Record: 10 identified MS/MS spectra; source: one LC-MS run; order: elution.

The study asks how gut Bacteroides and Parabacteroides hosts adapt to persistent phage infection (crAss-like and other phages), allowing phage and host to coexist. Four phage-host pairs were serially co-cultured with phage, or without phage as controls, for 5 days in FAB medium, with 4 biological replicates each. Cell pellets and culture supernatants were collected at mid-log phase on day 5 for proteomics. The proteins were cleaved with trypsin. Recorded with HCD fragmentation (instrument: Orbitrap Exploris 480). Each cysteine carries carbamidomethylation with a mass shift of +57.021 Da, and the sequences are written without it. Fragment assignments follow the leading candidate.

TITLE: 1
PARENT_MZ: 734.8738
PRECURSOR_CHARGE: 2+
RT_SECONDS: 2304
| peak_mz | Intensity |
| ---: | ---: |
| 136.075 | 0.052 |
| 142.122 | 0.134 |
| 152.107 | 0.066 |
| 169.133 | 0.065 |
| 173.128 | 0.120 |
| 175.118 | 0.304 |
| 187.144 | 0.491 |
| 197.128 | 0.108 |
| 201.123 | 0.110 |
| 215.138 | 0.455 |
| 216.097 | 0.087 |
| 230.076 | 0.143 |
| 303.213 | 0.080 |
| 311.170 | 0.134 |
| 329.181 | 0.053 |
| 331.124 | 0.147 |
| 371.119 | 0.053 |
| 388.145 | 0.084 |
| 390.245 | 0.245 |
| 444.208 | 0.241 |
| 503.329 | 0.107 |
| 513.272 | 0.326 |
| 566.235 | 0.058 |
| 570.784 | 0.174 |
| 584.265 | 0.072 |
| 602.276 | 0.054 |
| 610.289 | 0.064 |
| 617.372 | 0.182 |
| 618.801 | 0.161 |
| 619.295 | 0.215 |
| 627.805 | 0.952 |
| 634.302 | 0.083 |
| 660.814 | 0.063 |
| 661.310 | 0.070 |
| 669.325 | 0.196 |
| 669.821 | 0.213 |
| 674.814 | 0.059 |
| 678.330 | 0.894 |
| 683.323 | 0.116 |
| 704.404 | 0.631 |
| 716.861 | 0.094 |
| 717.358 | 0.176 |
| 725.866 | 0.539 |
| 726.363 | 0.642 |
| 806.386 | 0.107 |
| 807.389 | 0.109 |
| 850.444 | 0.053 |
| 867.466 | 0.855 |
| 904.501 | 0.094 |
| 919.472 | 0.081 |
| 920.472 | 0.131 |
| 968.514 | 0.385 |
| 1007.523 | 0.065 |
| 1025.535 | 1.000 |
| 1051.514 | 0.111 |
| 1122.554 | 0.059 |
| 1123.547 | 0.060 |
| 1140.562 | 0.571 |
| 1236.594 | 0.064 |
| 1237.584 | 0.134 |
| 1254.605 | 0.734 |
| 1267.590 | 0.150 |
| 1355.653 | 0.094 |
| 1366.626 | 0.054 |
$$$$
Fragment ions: {"1025.535": "y9", "627.805": "y11^2+", "678.330": "y12^2+", "867.466": "y7", "1254.605": "y11", "726.363": "prec-NH3^2+", "704.404": "y6", "1140.562": "y10", "725.866": "prec-H2O^2+", "187.144": "a2", "215.138": "b2", "968.514": "y8", "513.272": "y9^2+", "175.118": "y1", "390.245": "y3", "444.208": "b4", "619.295": "y11-NH3^2+", "669.821": "y12-NH3^2+", "669.325": "y12-H2O^2+", "617.372": "y5", "570.784": "y10^2+", "618.801": "y11-H2O^2+", "331.124": "int(TND)", "230.076": "int(ND)", "311.170": "b3-H2O", "1237.584": "y11-NH3", "173.128": "int(LS-CO)", "201.123": "int(LS)", "197.128": "b2-H2O", "503.329": "y4", "1355.653": "y12", "216.097": "int(TN)", "388.145": "int(TNDG)", "303.213": "y2", "584.265": "b6-H2O", "1007.523": "y9-H2O", "1236.594": "y11-H2O", "1123.547": "y10-H2O isotope", "1122.554": "y10-H2O", "602.276": "b6", "850.444": "y7-NH3", "329.181": "b3", "136.075": "immonium Y"}
Best match: LTNDGTYSNLSKR - confident

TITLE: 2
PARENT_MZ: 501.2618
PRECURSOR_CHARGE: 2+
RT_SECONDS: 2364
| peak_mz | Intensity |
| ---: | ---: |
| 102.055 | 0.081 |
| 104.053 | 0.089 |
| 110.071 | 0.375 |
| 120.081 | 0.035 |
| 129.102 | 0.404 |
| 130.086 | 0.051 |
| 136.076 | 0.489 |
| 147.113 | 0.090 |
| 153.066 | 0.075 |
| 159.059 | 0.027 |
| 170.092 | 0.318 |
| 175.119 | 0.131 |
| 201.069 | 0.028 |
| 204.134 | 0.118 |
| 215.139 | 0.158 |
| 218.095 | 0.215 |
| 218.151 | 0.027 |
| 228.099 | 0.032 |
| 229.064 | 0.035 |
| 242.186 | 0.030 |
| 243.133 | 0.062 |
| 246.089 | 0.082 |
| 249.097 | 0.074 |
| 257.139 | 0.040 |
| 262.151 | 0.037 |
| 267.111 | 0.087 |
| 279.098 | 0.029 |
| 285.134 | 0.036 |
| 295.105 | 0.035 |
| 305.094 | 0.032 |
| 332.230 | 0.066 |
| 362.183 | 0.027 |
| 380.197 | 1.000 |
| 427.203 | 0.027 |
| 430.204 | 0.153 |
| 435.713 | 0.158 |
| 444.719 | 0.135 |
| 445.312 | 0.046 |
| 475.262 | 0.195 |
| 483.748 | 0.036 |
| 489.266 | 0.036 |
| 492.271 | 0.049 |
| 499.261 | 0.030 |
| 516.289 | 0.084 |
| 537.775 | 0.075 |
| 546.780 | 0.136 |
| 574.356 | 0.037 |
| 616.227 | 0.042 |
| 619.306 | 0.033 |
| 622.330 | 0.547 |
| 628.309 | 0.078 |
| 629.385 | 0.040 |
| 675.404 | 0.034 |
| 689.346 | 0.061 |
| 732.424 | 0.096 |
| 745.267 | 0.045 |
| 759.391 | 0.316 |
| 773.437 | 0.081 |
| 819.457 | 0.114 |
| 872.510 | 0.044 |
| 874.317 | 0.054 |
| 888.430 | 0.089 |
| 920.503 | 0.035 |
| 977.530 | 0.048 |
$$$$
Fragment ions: {"622.330": "y5", "110.071": "immonium H", "759.391": "y6", "475.262": "y4", "435.713": "y7-H2O^2+", "215.139": "a2", "444.719": "y7^2+", "175.119": "y1", "888.430": "y7", "267.111": "int(EH)", "102.055": "immonium E", "249.097": "int(EH-H2O)", "243.133": "b2", "257.139": "int(HF-CO)", "262.151": "y2", "285.134": "int(HF)", "120.081": "immonium F", "362.183": "b3-H2O"}
Best match: IEHFNVSR - confident

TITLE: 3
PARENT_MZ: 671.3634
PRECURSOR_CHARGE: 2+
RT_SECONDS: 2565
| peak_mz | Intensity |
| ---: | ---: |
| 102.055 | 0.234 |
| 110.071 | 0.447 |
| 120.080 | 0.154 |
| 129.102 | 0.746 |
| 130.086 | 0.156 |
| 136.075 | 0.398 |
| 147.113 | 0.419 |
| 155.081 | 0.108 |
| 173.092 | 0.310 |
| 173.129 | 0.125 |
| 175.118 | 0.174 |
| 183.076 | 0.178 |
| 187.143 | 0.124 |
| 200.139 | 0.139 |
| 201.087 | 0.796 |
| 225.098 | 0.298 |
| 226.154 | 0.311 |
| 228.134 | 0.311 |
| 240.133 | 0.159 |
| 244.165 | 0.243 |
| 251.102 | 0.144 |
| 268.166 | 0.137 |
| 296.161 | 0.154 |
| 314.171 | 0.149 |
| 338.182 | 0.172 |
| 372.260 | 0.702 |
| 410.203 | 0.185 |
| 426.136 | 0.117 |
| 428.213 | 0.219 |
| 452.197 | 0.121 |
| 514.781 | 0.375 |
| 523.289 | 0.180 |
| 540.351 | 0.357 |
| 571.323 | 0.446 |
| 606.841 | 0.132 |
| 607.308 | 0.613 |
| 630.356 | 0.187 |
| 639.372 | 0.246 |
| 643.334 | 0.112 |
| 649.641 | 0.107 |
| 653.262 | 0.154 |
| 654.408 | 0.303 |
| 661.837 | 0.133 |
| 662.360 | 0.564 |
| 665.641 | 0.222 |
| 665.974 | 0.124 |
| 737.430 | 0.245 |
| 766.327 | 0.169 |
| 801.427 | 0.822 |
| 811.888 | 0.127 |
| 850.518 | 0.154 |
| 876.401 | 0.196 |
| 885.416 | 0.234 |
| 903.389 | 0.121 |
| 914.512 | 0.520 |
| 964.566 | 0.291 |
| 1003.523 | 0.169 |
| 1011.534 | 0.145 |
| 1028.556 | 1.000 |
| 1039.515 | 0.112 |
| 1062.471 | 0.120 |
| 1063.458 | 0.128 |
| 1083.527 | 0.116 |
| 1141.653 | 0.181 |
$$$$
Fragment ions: {"1028.556": "y9", "801.427": "y7", "201.087": "b2", "129.102": "y1-H2O", "372.260": "y3", "662.360": "prec-H2O^2+", "914.512": "y8", "571.323": "y10^2+", "147.113": "y1", "514.781": "y9^2+", "540.351": "y5", "226.154": "int(PK)", "228.134": "int(IN)", "173.092": "a2", "737.430": "y7-CH4SO", "102.055": "a1", "428.213": "b4", "410.203": "b4-H2O", "523.289": "b5-H2O", "183.076": "b2-H2O", "1003.523": "b10-CH4SO", "130.086": "y1-NH3", "296.161": "b3-H2O", "850.518": "y8-CH4SO", "314.171": "b3", "1011.534": "y9-NH3", "200.139": "int(IN-CO)", "606.841": "y11^2+"}
Best match: EAINIM(+15.99)NPAPKK - confident

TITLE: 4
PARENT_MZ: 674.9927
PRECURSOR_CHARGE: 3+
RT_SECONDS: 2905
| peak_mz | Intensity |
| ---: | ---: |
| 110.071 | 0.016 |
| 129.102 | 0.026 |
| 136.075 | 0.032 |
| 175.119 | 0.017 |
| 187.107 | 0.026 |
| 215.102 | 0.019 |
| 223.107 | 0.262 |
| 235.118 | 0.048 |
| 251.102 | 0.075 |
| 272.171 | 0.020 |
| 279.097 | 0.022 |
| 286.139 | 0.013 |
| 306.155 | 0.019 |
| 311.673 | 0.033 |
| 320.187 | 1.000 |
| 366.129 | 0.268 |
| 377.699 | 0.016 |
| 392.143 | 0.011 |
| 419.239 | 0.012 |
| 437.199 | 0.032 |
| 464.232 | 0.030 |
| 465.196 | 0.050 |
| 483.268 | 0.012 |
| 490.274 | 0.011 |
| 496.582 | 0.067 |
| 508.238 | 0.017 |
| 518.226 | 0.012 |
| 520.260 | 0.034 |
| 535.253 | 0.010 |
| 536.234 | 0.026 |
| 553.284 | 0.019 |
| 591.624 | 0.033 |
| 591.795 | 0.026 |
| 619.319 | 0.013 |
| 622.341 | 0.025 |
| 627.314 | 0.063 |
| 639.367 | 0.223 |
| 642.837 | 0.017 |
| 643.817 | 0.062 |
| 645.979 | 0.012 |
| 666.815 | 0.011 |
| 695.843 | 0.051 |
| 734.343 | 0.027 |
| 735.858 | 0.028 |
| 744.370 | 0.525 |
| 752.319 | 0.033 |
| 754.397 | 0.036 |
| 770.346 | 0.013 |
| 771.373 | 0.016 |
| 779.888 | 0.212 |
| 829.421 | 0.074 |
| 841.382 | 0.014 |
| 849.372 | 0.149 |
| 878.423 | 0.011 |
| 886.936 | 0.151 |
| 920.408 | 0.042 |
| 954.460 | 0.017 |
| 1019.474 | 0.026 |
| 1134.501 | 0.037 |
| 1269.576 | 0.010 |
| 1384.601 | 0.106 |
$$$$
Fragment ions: {"320.187": "y5^2+", "744.370": "y13^2+", "366.129": "b3", "223.107": "a2", "639.367": "y5", "779.888": "y14^2+", "886.936": "y16^2+", "1384.601": "b13", "251.102": "b2", "829.421": "y15^2+", "627.314": "y11^2+", "695.843": "y12^2+", "465.196": "b4", "235.118": "int(PH)", "754.397": "y6", "591.624": "y16^3+", "311.673": "y5-NH3^2+", "136.075": "immonium Y", "437.199": "a4", "735.858": "y13-NH3^2+", "187.107": "int(DV-CO)", "591.795": "y10^2+", "536.234": "b5", "622.341": "y5-NH3", "279.097": "int(YD)", "272.171": "y2", "553.284": "y15^3+", "306.155": "int(APH)", "215.102": "int(DV)", "508.238": "a5", "175.119": "y1", "954.460": "b9", "771.373": "y14-NH3^2+", "377.699": "y6^2+", "110.071": "immonium H", "841.382": "b8", "770.346": "b7", "286.139": "int(DVA)", "619.319": "int(PHALAE)", "645.979": "y17^3+", "518.226": "b5-H2O", "419.239": "int(PHAL)", "490.274": "int(PHALA)", "878.423": "y16-NH3^2+", "1269.576": "b12", "535.253": "y9^2+"}
Best match: SYDVAPHALAEDDPRNPR - confident

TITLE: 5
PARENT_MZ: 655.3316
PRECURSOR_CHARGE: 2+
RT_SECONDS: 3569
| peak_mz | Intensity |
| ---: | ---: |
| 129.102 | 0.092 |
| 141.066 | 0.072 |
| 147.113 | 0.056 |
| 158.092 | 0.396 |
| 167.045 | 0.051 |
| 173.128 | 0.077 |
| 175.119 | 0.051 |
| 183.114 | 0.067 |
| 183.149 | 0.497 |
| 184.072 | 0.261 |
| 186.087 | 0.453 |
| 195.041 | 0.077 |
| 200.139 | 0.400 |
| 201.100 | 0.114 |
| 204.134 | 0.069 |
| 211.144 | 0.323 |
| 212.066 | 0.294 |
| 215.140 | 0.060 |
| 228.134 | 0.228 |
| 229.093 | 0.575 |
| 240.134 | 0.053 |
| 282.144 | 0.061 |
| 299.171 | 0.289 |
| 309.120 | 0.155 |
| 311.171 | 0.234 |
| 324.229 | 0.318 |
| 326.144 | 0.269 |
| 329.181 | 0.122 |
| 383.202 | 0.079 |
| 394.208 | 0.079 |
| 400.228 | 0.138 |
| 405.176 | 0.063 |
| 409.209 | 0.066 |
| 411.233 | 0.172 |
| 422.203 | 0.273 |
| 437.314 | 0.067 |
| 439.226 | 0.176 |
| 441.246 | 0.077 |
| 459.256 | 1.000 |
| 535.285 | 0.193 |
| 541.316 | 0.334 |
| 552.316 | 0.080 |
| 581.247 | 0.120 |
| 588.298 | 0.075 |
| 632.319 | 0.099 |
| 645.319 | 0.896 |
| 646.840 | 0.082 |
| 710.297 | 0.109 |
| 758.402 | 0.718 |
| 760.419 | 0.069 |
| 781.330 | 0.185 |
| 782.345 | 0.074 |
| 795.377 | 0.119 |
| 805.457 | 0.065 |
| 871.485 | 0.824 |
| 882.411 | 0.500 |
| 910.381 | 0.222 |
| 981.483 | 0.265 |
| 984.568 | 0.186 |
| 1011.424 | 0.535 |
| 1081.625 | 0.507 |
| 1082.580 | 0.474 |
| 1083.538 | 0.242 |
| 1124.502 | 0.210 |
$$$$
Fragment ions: {"882.411": "y7", "200.139": "a2", "158.092": "y1-NH3", "981.483": "y8", "311.171": "b3-H2O", "228.134": "b2", "400.228": "y3", "329.181": "b3", "795.377": "y6", "632.319": "y5", "383.202": "y3-NH3", "175.119": "y1"}
Best match: NLTVSYTMPQR - confident
Probably co-isolated: NALTEAEGDFDK (2+), giving y1 147.113, b2 186.087, b3 299.171, y3 409.209, y6 710.297, y7 781.330, y8 910.381, y9 1011.424, y10 1124.502

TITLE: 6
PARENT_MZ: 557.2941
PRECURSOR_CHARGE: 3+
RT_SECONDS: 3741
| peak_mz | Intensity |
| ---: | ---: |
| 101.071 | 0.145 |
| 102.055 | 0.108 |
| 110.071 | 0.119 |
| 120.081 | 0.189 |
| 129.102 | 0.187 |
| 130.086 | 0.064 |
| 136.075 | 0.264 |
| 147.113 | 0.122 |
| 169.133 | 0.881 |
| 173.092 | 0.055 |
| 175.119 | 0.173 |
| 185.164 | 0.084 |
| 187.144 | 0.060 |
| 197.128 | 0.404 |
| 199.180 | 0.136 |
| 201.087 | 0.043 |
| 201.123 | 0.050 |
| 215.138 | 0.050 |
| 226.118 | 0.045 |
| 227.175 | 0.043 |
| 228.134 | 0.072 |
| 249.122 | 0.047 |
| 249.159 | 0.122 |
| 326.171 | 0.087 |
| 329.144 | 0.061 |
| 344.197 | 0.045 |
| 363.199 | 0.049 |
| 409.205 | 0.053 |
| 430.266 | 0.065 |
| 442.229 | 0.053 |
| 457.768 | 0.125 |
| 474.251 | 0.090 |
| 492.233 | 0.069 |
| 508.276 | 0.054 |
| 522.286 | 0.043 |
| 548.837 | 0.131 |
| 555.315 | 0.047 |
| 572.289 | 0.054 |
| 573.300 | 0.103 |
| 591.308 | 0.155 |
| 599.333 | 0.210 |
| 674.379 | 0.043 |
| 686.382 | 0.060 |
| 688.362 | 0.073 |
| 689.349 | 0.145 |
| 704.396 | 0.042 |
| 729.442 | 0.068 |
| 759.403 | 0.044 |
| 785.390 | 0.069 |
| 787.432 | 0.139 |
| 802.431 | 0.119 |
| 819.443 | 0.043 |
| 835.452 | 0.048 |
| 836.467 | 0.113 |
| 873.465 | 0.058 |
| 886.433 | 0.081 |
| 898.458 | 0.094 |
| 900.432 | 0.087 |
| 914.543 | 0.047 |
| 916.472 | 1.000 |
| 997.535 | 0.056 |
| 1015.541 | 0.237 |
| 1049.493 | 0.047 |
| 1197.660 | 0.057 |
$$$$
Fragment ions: {"129.102": "y1-H2O", "689.349": "y6", "101.071": "immonium Q", "147.113": "y1", "802.431": "y7", "102.055": "immonium E", "474.251": "y4", "785.390": "y7-NH3", "130.086": "y1-NH3", "329.144": "b3", "873.465": "y8", "173.092": "a2", "442.229": "b4", "555.315": "b5", "201.087": "b2"}
Best match: AEQLINQALTNPETK - fairly confident

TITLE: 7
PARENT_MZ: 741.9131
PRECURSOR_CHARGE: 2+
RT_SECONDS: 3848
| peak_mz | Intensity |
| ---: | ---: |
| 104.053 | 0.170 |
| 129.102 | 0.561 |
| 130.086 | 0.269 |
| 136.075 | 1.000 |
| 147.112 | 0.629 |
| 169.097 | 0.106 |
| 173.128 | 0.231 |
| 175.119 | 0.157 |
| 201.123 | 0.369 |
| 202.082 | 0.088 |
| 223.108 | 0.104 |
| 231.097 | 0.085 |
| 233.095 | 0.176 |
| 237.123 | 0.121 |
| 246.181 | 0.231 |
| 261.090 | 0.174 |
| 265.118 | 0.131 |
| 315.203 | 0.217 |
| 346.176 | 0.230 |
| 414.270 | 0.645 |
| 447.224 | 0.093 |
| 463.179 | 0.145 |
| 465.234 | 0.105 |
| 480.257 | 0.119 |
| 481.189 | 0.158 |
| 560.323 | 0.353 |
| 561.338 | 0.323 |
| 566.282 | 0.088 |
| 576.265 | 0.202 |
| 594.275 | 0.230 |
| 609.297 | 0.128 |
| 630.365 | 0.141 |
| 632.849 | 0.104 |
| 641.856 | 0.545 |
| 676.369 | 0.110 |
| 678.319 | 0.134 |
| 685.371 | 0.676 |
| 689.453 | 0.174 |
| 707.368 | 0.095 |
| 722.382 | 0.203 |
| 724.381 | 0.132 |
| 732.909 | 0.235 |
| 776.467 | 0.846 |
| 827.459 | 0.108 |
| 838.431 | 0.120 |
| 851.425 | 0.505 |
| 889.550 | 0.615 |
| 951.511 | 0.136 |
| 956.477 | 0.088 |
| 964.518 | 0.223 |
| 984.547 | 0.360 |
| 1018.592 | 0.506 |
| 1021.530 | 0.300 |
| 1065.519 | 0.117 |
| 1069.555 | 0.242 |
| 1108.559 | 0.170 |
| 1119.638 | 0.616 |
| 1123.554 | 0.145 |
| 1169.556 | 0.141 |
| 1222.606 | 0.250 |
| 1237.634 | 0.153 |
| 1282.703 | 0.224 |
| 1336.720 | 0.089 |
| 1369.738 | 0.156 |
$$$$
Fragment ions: {"136.075": "immonium Y", "776.467": "y7", "685.371": "y12^2+", "414.270": "y4", "147.112": "y1", "1119.638": "y10", "889.550": "y8", "129.102": "y1-H2O", "641.856": "y11^2+", "1018.592": "y9", "201.123": "b2", "560.323": "y10^2+", "561.338": "y5", "130.086": "y1-NH3", "1069.555": "b9", "732.909": "prec-H2O^2+", "173.128": "a2", "246.181": "y2", "594.275": "b5", "346.176": "b3-H2O", "1282.703": "y11", "576.265": "b5-H2O", "481.189": "int(SYTE)", "1369.738": "y12", "1237.634": "b11", "265.118": "int(YT)", "237.123": "int(YT-CO)", "676.369": "y12-H2O^2+", "169.097": "int(PA)", "465.234": "b4", "632.849": "y11-H2O^2+", "447.224": "b4-H2O", "1336.720": "b12", "566.282": "a5", "231.097": "int(TE)"}
Best match: ISYTEISKFPAVK - confident
Probably co-isolated: MENSGIELEAAYR (2+), giving y1 175.119, b2 261.090, y4 480.257, y5 609.297, y6 722.382, y7 851.425, y9 1021.530, y10 1108.559, y11 1222.606

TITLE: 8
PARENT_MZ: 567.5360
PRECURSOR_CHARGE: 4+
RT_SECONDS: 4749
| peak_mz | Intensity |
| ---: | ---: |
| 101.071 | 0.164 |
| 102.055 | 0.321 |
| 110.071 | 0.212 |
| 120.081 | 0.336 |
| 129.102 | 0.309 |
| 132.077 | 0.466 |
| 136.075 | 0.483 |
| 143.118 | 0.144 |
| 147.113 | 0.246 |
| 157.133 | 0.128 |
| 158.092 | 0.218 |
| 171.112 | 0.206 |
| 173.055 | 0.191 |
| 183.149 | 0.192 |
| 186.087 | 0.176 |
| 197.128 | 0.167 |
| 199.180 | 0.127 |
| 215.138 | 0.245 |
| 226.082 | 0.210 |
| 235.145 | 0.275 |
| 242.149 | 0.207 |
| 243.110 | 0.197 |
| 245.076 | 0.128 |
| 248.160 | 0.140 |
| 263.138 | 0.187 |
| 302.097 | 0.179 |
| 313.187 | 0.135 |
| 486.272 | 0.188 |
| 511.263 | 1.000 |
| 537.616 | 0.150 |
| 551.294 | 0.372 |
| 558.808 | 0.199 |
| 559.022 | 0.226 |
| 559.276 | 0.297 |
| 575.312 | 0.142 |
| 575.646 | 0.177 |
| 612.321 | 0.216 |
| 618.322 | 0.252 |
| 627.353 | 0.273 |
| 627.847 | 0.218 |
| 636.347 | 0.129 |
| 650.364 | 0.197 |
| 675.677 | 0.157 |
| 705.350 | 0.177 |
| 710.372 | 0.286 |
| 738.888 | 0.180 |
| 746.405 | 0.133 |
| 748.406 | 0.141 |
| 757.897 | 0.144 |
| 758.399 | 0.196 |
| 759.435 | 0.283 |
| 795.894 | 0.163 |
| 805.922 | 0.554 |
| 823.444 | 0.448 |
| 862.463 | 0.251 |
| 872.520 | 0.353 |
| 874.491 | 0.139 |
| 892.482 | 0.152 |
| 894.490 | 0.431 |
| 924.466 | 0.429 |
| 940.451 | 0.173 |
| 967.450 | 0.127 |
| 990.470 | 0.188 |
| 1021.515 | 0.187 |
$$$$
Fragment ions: {"805.922": "y13^2+", "102.055": "immonium E", "129.102": "y1-H2O", "627.353": "y10^2+", "618.322": "y15^3+", "862.463": "y14^2+", "147.113": "y1", "110.071": "immonium H", "226.082": "b2-NH3", "558.808": "y9^2+", "243.110": "b2", "302.097": "int(GDE)", "575.646": "y14^3+ isotope", "101.071": "immonium Q", "675.677": "y17^3+", "537.616": "y13^3+", "575.312": "y14^3+", "748.406": "y12^2+", "248.160": "y2", "746.405": "y6"}
Best match: NQGDEIDELHKELEQLQTK - confident

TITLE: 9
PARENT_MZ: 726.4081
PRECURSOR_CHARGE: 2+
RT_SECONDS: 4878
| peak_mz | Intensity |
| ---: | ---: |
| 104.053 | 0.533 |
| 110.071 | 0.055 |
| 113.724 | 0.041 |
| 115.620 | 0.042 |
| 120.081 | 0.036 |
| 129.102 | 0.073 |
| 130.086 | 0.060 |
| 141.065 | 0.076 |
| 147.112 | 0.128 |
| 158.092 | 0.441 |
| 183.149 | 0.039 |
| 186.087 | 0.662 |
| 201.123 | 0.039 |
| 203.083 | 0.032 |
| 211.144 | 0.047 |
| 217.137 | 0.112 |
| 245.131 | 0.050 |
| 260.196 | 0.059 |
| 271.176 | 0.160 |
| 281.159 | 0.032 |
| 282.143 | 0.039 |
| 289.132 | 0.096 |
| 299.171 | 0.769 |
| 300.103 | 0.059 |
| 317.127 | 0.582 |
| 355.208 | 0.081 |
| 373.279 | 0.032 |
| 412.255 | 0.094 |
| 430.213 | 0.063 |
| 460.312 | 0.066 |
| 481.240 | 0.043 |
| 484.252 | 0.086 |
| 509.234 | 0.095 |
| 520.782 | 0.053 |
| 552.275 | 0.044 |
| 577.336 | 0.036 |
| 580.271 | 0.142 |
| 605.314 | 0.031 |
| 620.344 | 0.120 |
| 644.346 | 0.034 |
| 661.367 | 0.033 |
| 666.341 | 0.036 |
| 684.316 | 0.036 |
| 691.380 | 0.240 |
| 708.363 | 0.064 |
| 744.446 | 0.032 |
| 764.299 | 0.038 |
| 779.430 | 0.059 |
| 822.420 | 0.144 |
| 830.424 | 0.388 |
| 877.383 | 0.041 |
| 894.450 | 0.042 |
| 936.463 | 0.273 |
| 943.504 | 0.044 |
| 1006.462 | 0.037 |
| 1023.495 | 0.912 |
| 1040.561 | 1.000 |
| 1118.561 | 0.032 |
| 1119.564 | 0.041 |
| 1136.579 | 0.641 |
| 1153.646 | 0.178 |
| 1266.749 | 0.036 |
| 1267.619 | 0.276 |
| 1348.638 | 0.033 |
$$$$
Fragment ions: {"1040.561": "y9", "299.171": "b3", "186.087": "b2", "158.092": "a2", "830.424": "y7", "1153.646": "y10", "271.176": "a3", "147.112": "y1", "412.255": "b4", "129.102": "y1-H2O", "130.086": "y1-NH3", "520.782": "y9^2+", "211.144": "int(LP)", "943.504": "y8", "282.143": "b3-NH3", "183.149": "int(LP-CO)", "666.341": "int(PLPQTE)", "684.316": "int(PQTEID)", "281.159": "b3-H2O", "605.314": "y5"}
Best match: NALLPLPQTEIDK - confident
Probably co-isolated: NAMLSNMACSLIK (2+), giving y2 260.196, b3 317.127, y3 373.279, b4 430.213, y4 460.312, y5 620.344, y6 691.380, y7 822.420, y8 936.463, y9 1023.495, y10 1136.579, y11 1267.619

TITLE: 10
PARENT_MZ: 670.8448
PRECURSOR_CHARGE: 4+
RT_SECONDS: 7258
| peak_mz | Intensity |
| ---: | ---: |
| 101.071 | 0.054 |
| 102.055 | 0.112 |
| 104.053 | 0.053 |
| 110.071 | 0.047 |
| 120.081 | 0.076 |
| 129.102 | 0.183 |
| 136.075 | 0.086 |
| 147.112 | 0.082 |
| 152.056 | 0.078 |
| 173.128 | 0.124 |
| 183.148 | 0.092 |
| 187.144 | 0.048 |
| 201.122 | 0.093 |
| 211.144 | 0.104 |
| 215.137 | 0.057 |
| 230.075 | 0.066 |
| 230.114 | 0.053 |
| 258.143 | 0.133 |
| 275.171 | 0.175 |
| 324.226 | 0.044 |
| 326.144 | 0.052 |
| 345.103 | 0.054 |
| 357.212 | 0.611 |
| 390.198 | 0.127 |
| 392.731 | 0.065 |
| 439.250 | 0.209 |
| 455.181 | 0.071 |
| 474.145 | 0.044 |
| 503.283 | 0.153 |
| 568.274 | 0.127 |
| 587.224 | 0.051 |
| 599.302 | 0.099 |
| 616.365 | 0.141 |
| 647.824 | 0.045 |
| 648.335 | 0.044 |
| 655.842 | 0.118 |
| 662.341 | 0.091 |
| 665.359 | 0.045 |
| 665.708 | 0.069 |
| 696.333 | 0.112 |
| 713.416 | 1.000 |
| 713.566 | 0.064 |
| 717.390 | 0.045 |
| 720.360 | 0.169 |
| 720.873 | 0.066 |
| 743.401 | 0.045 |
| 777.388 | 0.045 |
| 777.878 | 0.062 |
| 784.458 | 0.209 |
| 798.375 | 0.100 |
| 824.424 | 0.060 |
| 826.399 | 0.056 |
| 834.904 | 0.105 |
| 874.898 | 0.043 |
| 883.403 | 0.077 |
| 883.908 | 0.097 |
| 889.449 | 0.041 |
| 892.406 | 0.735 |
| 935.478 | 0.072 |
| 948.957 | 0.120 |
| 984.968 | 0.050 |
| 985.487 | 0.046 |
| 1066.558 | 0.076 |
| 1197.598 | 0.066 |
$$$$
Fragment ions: {"713.416": "y6", "892.406": "b15^2+", "357.212": "y6^2+", "784.458": "y7", "129.102": "y1-H2O", "275.171": "y2", "720.360": "b12^2+", "503.283": "y4", "616.365": "y5", "258.143": "y2-NH3", "390.198": "y3", "568.274": "b5", "948.957": "b16^2+", "655.842": "b11^2+", "696.333": "b6", "102.055": "immonium E", "834.904": "b14^2+", "211.144": "int(PL)", "599.302": "b10^2+", "883.908": "b15-NH3^2+", "183.148": "int(PL-CO)", "662.341": "y17^3+", "147.112": "y1", "883.403": "b15-H2O^2+", "1066.558": "b9", "455.181": "b4", "230.075": "int(ND)", "1197.598": "b10", "392.731": "y7^2+", "824.424": "b7", "826.399": "b14-NH3^2+", "101.071": "immonium Q", "345.103": "int(NDD)", "104.053": "immonium M", "326.144": "b3", "110.071": "immonium H", "777.388": "b13^2+", "324.226": "int(PLI)", "474.145": "int(ENDD)"}
Best match: TSHEIQKIEMLENDDLAPLIDQK - confident